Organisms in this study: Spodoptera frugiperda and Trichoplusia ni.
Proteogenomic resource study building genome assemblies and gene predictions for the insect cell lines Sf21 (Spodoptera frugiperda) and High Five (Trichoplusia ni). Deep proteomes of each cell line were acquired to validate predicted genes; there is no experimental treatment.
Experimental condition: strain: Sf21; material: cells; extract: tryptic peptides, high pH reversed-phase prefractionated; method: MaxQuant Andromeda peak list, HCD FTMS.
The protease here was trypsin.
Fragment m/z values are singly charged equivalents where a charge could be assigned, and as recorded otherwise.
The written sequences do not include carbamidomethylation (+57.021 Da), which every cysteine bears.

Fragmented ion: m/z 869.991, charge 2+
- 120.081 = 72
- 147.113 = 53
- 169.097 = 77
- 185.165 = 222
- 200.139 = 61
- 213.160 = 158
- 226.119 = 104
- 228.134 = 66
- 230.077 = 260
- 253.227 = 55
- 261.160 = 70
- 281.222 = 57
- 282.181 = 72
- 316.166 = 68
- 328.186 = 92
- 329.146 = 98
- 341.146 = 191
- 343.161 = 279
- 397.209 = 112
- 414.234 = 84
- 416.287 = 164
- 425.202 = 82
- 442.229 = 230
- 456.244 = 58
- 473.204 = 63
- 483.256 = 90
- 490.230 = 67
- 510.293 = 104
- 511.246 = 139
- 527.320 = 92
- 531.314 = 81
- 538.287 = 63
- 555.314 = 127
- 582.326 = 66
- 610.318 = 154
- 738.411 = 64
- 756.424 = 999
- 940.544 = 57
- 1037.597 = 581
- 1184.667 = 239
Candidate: LVDNIFPAIPQDGLVK
Chance of being right: 0.99
Modified residues: none; Elemental formula: C81H131N19O23; Monoisotopic mass: 1737.9665 Da; Explained intensity: 89%; Backbone bonds with an ion: 10 of 15; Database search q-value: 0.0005; Protein: Protein EFR3 homolog cmp44E isoform X1 (LOC118277304, A0A9R0DSL2); Protein positions: 44-59; Observed mass: 1737.967 Da; Order taken from the database: L1-V2, A8-I9, P10-Q11, G13-V15
Marked peaks:
756.424	y7
1037.597	y10
343.161	int DNI
230.077	int DN
1184.667	y11
442.229	b4
185.165	a2
341.146	int PQD
416.287	y4
213.160	b2
610.318	int PQDGLV
555.314	b5
226.119	int PQ
510.293	y10-H2O^2
329.146	int VDN
328.186	b3
527.320	a5
414.234	a4
425.202	b4-NH3
531.314	y5
169.097	int PA
282.181	int PAI
120.081	imm(F)
261.160	int IF
316.166	int FPA
490.230	int DNIF
228.134	int NI
738.411	y7-H2O
538.287	b5-NH3
200.139	int NI-CO
940.544	y9
147.113	y1